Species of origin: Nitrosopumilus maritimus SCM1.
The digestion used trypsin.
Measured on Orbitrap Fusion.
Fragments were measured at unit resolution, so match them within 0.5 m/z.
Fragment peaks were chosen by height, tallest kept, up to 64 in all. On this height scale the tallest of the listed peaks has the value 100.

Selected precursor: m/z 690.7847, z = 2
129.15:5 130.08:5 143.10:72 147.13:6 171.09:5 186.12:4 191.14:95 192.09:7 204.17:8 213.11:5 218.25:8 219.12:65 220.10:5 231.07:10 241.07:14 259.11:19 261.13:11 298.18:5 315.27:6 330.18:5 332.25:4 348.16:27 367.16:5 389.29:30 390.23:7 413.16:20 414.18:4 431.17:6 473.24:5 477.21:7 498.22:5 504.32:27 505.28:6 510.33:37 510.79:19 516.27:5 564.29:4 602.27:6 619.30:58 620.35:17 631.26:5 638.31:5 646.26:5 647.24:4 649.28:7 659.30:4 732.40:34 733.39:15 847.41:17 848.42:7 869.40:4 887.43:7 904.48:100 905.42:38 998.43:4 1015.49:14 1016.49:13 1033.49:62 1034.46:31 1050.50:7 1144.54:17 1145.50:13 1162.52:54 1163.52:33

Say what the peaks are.
147.13 → y1
218.25 → y2
332.25 → y3
389.29 → y4
504.32 → y5
619.30 → y6
732.40 → y7
847.41 → y8
904.48 → y9
1033.49 → y10
1162.52 → y11
219.12 → b2
348.16 → b3
477.21 → b4
649.28 → b6
129.15 → y1-H2O
315.27 → y3-NH3
602.27 → y6-NH3
887.43 → y9-NH3
1015.49 → y10-H2O
1144.54 → y11-H2O
330.18 → b3-H2O
516.27 → b5-H2O
631.26 → b6-H2O
191.14 → a2
390.23 → y4+i
505.28 → y5+i
620.35 → y6+i
733.39 → y7+i
848.42 → y8+i
905.42 → y9+i
1034.46 → y10+i

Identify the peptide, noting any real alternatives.
1. SMEEGDIDDGNAK (prob. 0.99)

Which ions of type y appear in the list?
y1, y2, y3, y4, y5, y6, y7, y8, y9, y10 and y11.

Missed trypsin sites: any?
No missed cleavages.

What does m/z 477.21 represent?
At m/z 477.21: b4, corresponding to the first 4 residues (SMEE), charge 1+.

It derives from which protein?
Vinylacetyl-CoA Delta-isomerase (Nmar_0207, A9A1Y2), residues 243 to 255.